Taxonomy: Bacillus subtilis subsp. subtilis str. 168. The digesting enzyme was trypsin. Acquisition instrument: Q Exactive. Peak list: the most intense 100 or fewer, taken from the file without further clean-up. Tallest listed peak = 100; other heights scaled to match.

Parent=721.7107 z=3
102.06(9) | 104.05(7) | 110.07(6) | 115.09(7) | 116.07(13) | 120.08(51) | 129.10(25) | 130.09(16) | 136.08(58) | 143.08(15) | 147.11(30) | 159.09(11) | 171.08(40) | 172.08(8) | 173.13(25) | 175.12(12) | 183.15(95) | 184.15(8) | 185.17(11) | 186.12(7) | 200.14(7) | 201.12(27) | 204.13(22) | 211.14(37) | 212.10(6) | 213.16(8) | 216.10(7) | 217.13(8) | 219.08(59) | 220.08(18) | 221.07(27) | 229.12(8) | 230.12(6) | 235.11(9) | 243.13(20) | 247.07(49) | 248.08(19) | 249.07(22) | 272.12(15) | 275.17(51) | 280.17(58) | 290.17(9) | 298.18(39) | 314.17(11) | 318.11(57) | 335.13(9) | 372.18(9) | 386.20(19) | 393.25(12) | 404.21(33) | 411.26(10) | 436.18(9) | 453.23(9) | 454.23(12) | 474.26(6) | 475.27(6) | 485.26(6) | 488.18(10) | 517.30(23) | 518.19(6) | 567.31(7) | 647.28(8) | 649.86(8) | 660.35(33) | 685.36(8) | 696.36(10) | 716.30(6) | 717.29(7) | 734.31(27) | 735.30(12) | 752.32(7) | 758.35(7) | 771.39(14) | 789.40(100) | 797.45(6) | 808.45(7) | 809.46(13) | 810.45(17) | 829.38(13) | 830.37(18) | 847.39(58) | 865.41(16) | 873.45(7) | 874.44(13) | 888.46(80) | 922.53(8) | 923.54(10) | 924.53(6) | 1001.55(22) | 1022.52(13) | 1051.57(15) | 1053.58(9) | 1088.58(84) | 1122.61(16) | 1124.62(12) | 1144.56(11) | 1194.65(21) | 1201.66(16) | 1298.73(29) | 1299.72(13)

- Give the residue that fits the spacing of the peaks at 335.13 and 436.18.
  The gap equals 101.05 and corresponds to threonine (T), which has a residue mass of 101.05.

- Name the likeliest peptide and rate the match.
  YGNTSAASIPISLVEE[+14.0157]LEAGK
Certainty: fairly high, 85%

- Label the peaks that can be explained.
  102.06: imm E
115.09: internal AA-28
129.10: y1-18
130.09: y1-17
136.08: imm Y
143.08: internal AA
147.11: y1
173.13: internal SI-28
183.15: internal IP-28
184.15: internal IP-28 isotope
185.17: internal LV-28
186.12: y2-18
201.12: internal SI
204.13: y2
211.14: internal IP
212.10: internal SAA-18
213.16: internal LV
216.10: internal NT
229.12: internal VE
230.12: internal SAA
243.13: internal LE
275.17: y3
280.17: internal SIP-18
298.18: internal SIP
314.17: internal LEA
318.11: b3-17
335.13: b3
372.18: internal VEE[+14.0157]
386.20: y4-18
404.21: y4
411.26: internal SIPI
436.18: b4
517.30: y5
647.28: b7-18
649.86: y12^2+
660.35: y6
734.31: b8-18
735.30: b8-17
752.32: b8
771.39: y7-18
789.40: y7
847.39: b9-18
865.41: b9
888.46: y8
1001.55: y9
1088.58: y10
1144.56: b12-18
1201.66: y11
1298.73: y12

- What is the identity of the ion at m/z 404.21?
  It is y4 at m/z 404.21: the last 4 residues (EAGK), charge 1+.

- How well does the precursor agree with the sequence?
  Theory gives m/z 721.7108; the error is then -0.2 ppm.